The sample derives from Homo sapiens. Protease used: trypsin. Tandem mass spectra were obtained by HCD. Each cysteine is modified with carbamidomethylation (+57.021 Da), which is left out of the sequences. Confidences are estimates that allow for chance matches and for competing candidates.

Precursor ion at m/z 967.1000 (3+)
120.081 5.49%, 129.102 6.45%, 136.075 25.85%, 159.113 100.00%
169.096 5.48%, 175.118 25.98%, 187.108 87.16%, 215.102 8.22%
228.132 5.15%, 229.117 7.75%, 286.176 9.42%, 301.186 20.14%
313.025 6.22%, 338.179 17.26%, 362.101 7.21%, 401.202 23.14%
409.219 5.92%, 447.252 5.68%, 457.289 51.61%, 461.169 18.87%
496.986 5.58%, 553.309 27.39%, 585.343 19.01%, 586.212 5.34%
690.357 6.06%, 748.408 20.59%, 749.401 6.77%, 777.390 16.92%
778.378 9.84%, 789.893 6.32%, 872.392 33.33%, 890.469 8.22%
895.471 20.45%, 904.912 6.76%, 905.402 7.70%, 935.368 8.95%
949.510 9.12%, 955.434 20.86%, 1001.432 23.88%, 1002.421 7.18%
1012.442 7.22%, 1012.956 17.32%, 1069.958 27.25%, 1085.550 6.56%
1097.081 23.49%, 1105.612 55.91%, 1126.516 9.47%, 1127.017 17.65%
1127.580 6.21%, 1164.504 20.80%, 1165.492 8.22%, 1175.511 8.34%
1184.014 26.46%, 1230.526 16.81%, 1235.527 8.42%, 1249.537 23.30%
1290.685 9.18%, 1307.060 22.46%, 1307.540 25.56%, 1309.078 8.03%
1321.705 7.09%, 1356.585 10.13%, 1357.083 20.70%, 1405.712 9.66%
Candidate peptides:
1) SVVDMDLDDTDDGDDNAPLFYQPGKR isolated at M+1, 90%
Modifications: none; Molecular formula: C122H184N32O48S; Matched intensity: 64%; Bond coverage: 15 of 25; Protein match: E3 ubiquitin-protein ligase UBR5 (UBR5, O95071); Neutral mass: 2898.278 Da (M+1 peak)
Peak annotations:
| m/z | ion |
|---|---|
| 120.081 | Imm-F |
| 136.075 | Imm-Y |
| 159.113 | a2 |
| 169.096 | b2-H2O |
| 175.118 | y1 |
| 187.108 | b2 |
| 215.102 | int. VD |
| 229.117 | int. DL |
| 286.176 | b3 |
| 362.101 | int. DMD |
| 401.202 | b4 |
| 457.289 | y4 |
| 461.169 | int. VDMD |
| 553.309 | y9++ |
| 585.343 | y5 |
| 748.408 | y6 |
| 895.471 | y7 |
| 1012.442 | y18++ |
| 1069.958 | y19++ |
| 1105.612 | y9 |
| 1126.516 | y20++ |
| 1127.017 | y20++ iso1 |
| 1175.511 | y21-NH3++ |
| 1184.014 | y21++ |
| 1249.537 | y22++ |
| 1290.685 | y11 |
| 1307.060 | y23++ |
| 1356.585 | y24++ |
| 1357.083 | y24++ iso1 |
| 1405.712 | y12 |